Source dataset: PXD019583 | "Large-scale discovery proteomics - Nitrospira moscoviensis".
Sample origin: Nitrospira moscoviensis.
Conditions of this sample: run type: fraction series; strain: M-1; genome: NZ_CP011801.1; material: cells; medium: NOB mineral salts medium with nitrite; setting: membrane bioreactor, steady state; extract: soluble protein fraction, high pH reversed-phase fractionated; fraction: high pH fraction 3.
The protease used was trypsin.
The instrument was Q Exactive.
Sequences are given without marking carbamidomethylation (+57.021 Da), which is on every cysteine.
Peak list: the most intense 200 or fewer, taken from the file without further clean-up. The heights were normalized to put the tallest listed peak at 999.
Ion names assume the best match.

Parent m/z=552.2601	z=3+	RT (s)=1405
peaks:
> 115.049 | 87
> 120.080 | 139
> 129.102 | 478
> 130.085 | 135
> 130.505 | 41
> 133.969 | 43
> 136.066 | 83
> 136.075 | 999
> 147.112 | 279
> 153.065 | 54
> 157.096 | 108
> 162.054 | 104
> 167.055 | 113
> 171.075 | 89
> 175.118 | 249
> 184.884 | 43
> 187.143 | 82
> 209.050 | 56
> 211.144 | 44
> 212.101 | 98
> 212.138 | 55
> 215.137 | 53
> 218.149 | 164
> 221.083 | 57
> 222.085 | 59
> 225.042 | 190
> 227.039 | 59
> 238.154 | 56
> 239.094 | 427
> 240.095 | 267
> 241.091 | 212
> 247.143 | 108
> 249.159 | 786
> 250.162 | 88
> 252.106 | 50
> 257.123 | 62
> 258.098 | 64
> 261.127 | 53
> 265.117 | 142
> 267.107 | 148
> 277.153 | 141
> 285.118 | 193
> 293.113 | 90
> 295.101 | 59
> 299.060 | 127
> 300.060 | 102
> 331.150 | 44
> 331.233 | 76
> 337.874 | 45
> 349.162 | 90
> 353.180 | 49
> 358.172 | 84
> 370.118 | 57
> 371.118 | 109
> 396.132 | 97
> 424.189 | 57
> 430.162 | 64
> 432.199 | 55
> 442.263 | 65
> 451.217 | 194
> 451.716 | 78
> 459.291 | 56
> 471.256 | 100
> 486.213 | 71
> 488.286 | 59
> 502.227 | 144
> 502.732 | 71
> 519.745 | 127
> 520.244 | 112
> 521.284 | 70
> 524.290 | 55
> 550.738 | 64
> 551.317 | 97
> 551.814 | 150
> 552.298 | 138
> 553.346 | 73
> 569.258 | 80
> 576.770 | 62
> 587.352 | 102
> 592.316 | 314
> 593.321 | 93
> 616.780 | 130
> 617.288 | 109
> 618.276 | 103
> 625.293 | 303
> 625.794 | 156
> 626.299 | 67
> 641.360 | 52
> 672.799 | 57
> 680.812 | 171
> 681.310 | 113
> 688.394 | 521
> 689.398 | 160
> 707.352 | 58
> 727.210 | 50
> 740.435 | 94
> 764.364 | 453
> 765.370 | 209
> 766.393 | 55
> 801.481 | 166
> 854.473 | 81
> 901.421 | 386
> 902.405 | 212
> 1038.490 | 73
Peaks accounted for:
136.075,imm. Y
249.159,a2
764.364,y7
901.421,y8
592.316,y5
625.293,y11 2+
175.118,y1
765.370,y7 iso1
451.217,y8 2+
680.812,y12-H2O 2+
625.794,y11 2+ iso1
277.153,b2
120.080,imm. F
616.780,y11-NH3 2+
519.745,y9 2+
681.310,y12-H2O 2+ iso1
520.244,y9 2+ iso1
593.321,y5 iso1
349.162,PNH internal
250.162,a2 iso1
451.716,y8 2+ iso1
1038.490,y9
521.284,y4
626.299,y11 2+ iso2
576.770,y10 2+
707.352,y6
Suggested sequence: IYEPNHHGDAAFQR
Est. probability: 0.99
Other candidates: nothing close
Elemental formula: C73H103N23O22
Calculated mass: 1653.7648 Da
Bond coverage: 10 of 13
Organism: Nitrospira moscoviensis
Looks chimeric with: GGSTITQQLAK, charge 2, m/z 552.30; its peaks: b2 115.049, y1 147.112, y2 218.149, y3 331.233, y4 459.291, y5 587.352, y6 688.394, y7 801.481